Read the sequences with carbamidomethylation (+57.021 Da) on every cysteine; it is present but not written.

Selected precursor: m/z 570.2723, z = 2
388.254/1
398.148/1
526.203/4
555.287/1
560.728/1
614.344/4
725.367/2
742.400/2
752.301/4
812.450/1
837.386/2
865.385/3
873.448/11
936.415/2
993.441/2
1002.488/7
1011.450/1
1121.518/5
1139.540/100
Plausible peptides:
1. HEMQPELAGK: 99%
Chemical formula: C48H78N14O16S; Calculated monoisotopic mass: 1138.5441 Da; Error: -12.3 ppm; Backbone bonds with an ion: 8 of 9; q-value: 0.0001; Protein: Polyadenylate-binding protein (PDIGIT_LOCUS3702, A0A9W4U8A2); Location: 681-690; Species: Periconia digitata
Peak identities: 388.254 (y4+), 614.344 (y6+), 742.400 (y7+), 873.448 (y8+), 1002.488 (y9+), 398.148 (b3+), 526.203 (b4+), 752.301 (b6+), 865.385 (b7+), 936.415 (b8+), 993.441 (b9+), 837.386 (a7+), 1139.540 (p+)

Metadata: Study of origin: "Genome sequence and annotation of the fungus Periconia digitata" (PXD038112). In terms of species, the sample is from Periconia digitata. Conditions of this sample: strain: Y3 (CNCM I-4278); material: mycelium. Proteins were cut into peptides with trypsin. The instrument used was timsTOF Pro.